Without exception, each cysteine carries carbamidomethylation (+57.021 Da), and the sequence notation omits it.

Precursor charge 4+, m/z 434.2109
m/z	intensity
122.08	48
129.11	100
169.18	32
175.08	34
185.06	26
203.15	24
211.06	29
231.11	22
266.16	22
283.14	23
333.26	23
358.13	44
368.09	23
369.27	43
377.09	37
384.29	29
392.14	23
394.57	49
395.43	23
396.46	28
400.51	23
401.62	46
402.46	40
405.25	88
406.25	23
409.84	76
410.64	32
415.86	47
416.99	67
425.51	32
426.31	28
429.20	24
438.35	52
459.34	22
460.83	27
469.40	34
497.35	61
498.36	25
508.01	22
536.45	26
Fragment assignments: 175.08 [y1], 405.25 [y3], 394.57 [y7^2], 438.35 [y8^2], 536.45 [y10^2], 358.13 [y10^3], 459.34 [y12^3], 231.11 [b2], 283.14 [b5-H3PO4^2], 203.15 [a2 or y3^2], 409.84 [p-H3PO4^4], 406.25 [y3 13C]
Interpretation: TEKHS[+79.9663]PVSPSAKTER 0.85; T[+79.9663]EKHSPVSPSAKTER 0.10
Localization is not certain.
Precursor mass error: -0.0 ppm; Backbone bonds with an ion: 7 of 14; From protein: Ankyrin-2 (ANK2, Q01484); Taxon: Homo sapiens; Observed mass: 1732.814 Da

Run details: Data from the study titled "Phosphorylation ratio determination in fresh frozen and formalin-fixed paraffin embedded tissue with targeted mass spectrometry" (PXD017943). Sample from Homo sapiens. Recorded for this sample: material: formalin-fixed paraffin-embedded brain tissue; clinical group: normal brain. Measurements were performed with Orbitrap Fusion Lumos as the instrument. MS2 resolution: low (0.5 m/z tolerance).